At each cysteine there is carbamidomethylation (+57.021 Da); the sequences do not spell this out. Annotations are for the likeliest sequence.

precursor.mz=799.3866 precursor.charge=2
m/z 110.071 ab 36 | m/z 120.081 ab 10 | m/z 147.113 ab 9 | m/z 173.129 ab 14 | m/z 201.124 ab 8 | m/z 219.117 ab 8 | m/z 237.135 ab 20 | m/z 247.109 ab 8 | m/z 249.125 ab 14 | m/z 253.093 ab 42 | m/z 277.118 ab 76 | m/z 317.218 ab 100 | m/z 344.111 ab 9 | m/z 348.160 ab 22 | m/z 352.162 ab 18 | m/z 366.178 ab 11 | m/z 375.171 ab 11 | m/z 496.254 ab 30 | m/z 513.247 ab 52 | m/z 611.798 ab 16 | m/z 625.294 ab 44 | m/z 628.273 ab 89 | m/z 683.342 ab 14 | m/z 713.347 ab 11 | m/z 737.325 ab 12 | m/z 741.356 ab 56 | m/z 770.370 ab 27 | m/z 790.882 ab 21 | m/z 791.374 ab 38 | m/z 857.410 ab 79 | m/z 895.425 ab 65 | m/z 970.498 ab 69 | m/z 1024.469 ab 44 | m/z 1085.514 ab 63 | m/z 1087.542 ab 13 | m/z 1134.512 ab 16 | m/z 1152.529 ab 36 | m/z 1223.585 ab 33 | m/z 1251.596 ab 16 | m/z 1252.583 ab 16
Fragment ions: 147.113 (y1 +K), 317.218 (y3 +GL), 683.342 (y6 +NHN(deam)), 770.370 (y7 +S), 857.410 (y8 +S), 970.498 (y9 +I), 1085.514 (y10 +D), 611.798 (y11^2+ +H), 277.118 (b2 +FE), 513.247 (b4 +VH), 628.273 (b5 +D), 741.356 (b6 +I), 249.125 (a2), 790.882 (precursor-NH3^2+), 173.129 (int IS-CO), 201.124 (int IS), 237.135 (int VH), 253.093 (int HD), 352.162 (int VHD), 366.178 (int EVH), 110.071 (imm H), 120.081 (imm F)
Sequence: FEVHDISSNHN(deam)GLK
Confidence: 0.95
Could also be: none
Calculated mass: 1596.7532 Da | Explained intensity: 66% | Bond coverage: 9 of 13 | Protein: Copine-4 (CPNE4, Q96A23) | Measured neutral mass: 1596.759 Da

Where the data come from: Derived from Homo sapiens. The peptides result from digestion with trypsin. Precursors were fragmented using HCD.